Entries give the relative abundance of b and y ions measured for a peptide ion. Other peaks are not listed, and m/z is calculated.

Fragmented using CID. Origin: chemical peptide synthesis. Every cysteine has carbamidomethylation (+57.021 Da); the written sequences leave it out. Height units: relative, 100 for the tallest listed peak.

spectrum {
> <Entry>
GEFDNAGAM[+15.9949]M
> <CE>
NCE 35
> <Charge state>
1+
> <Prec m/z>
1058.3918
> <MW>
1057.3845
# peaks
1) 297.094 <3%> (y2)
2) 334.140 <3%> (b3)
3) 368.131 <5%> (y3)
4) 425.152 <17%> (y4)
5) 449.167 <5%> (b4)
6) 496.189 <42%> (y5)
7) 563.210 <3%> (b5)
8) 610.232 <30%> (y6)
9) 634.247 <39%> (b6)
10) 691.268 <11%> (b7)
11) 725.259 <20%> (y7)
12) 762.305 <74%> (b8)
13) 872.328 <45%> (y8)
14) 909.341 <100%> (b9)
}

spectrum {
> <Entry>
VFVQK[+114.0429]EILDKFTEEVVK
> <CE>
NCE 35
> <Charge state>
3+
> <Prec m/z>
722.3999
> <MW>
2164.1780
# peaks
1) 246.181 <1%> (y2)
2) 247.144 <9%> (b2)
3) 345.250 <1%> (y3)
4) 346.213 <2%> (b3)
5) 474.271 <4%> (b4)
6) 490.277 <8%> (y8²⁺)
7) 547.790 <8%> (y9²⁺)
8) 603.335 <3%> (y5)
9) 604.332 <8%> (y10²⁺)
10) 657.874 <2%> (b10²⁺)
11) 660.874 <7%> (y11²⁺)
12) 704.383 <14%> (y6)
13) 731.409 <2%> (b11²⁺)
14) 781.932 <2%> (b12²⁺)
15) 845.452 <4%> (b6)
16) 846.454 <17%> (b13²⁺)
17) 851.451 <11%> (y7)
18) 910.494 <32%> (y14²⁺)
19) 958.536 <3%> (b7)
20) 960.028 <40%> (y15²⁺)
21) 960.509 <100%> (b15²⁺)
22) 979.546 <3%> (y8)
23) 1010.044 <2%> (b16²⁺)
24) 1033.562 <13%> (y16²⁺)
25) 1071.620 <3%> (b8)
26) 1094.573 <2%> (y9)
27) 1186.647 <3%> (b9)
}

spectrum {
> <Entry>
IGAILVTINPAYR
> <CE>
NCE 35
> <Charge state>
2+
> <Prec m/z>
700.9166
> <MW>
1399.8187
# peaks
1) 242.150 <7%> (b3)
2) 338.182 <3%> (y2)
3) 355.234 <18%> (b4)
4) 409.219 <3%> (y3)
5) 468.318 <16%> (b5)
6) 506.272 <27%> (y4)
7) 523.803 <2%> (y9²⁺)
8) 567.386 <29%> (b6)
9) 580.345 <2%> (y10²⁺)
10) 620.315 <55%> (y5)
11) 668.434 <13%> (b7)
12) 733.399 <42%> (y6)
13) 781.518 <14%> (b8)
14) 834.447 <100%> (y7)
15) 895.561 <7%> (b9)
16) 933.515 <67%> (y8)
17) 1046.599 <35%> (y9)
18) 1063.651 <2%> (b11)
19) 1159.683 <2%> (y10)
20) 1226.714 <2%> (b12)
}

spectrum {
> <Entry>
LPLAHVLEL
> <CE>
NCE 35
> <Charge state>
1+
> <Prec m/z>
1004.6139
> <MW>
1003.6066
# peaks
1) 532.324 <19%> (b5)
2) 610.356 <14%> (y5)
3) 631.393 <75%> (b6)
4) 681.393 <13%> (y6)
5) 744.477 <54%> (b7)
6) 794.477 <5%> (y7)
7) 873.519 <100%> (b8)
8) 891.530 <8%> (y8)
}

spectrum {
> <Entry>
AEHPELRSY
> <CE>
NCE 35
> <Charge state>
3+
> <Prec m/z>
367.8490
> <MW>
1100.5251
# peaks
1) 182.081 <4%> (y1)
2) 201.087 <43%> (b2)
3) 282.624 <4%> (b5²⁺)
4) 338.146 <78%> (b3)
5) 339.166 <4%> (b6²⁺)
6) 382.701 <96%> (y6²⁺)
7) 425.214 <9%> (y3)
8) 460.733 <13%> (b8²⁺)
9) 515.751 <100%> (y8²⁺)
10) 538.298 <13%> (y4)
11) 764.394 <13%> (y6)
}

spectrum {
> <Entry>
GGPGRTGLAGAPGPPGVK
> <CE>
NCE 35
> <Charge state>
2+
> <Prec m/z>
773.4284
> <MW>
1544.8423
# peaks
1) 269.124 <1%> (b4)
2) 400.255 <6%> (y4)
3) 425.226 <3%> (b5)
4) 497.308 <19%> (y5)
5) 526.273 <1%> (b6)
6) 554.330 <5%> (y6)
7) 573.804 <4%> (b14²⁺)
8) 583.295 <2%> (b7)
9) 622.331 <2%> (b15²⁺)
10) 639.370 <2%> (y14²⁺)
11) 650.841 <4%> (b16²⁺)
12) 651.382 <77%> (y7)
13) 696.379 <7%> (b8)
14) 700.376 <13%> (b17²⁺)
15) 716.407 <11%> (y16²⁺)
16) 722.420 <5%> (y8)
17) 744.918 <3%> (y17²⁺)
18) 767.416 <5%> (b9)
19) 779.441 <3%> (y9)
20) 824.437 <8%> (b10)
21) 850.478 <9%> (y10)
22) 895.474 <100%> (b11)
23) 963.562 <2%> (y11)
24) 992.527 <4%> (b12)
25) 1020.584 <5%> (y12)
26) 1049.549 <28%> (b13)
27) 1121.631 <6%> (y13)
28) 1146.601 <6%> (b14)
29) 1300.676 <3%> (b16)
30) 1399.744 <7%> (b17)
}

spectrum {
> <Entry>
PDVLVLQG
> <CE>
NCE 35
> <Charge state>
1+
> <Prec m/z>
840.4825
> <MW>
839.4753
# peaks
1) 312.155 <22%> (b3)
2) 317.182 <2%> (y3)
3) 416.250 <4%> (y4)
4) 425.239 <31%> (b4)
5) 524.308 <78%> (b5)
6) 529.334 <3%> (y5)
7) 628.403 <2%> (y6)
8) 637.392 <86%> (b6)
9) 765.451 <100%> (b7)
}

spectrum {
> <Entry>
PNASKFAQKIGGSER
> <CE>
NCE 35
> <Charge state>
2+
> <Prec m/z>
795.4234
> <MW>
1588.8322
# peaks
1) 283.140 <9%> (b3)
2) 304.162 <1%> (y2)
3) 370.172 <10%> (b4)
4) 391.194 <3%> (y3)
5) 448.215 <8%> (y4)
6) 498.267 <13%> (b5)
7) 505.237 <63%> (y5)
8) 546.793 <2%> (y10²⁺)
9) 571.819 <1%> (b11²⁺)
10) 600.330 <2%> (b12²⁺)
11) 610.841 <7%> (y11²⁺)
12) 618.321 <43%> (y6)
13) 643.846 <8%> (b13²⁺)
14) 645.336 <13%> (b6)
15) 654.357 <19%> (y12²⁺)
16) 689.875 <43%> (y13²⁺)
17) 708.367 <2%> (b14²⁺)
18) 716.373 <14%> (b7)
19) 746.416 <43%> (y7)
20) 844.431 <17%> (b8)
21) 874.474 <35%> (y8)
22) 945.511 <71%> (y9)
23) 972.526 <18%> (b9)
24) 1085.610 <27%> (b10)
25) 1092.580 <100%> (y10)
26) 1142.632 <6%> (b11)
27) 1199.653 <2%> (b12)
28) 1220.675 <16%> (y11)
29) 1286.685 <2%> (b13)
30) 1307.707 <12%> (y12)
31) 1378.744 <4%> (y13)
32) 1415.728 <12%> (b14)
}

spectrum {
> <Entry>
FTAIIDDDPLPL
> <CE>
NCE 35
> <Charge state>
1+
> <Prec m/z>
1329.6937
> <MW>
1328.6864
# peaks
1) 433.245 <2%> (b4)
2) 439.292 <4%> (y4)
3) 546.329 <3%> (b5)
4) 554.318 <2%> (y5)
5) 661.356 <4%> (b6)
6) 669.345 <12%> (y6)
7) 776.383 <6%> (b7)
8) 784.372 <5%> (y7)
9) 891.409 <39%> (b8)
10) 897.456 <11%> (y8)
11) 988.462 <29%> (b9)
12) 1010.540 <4%> (y9)
13) 1081.578 <3%> (y10)
14) 1101.546 <100%> (b10)
15) 1198.599 <20%> (b11)
}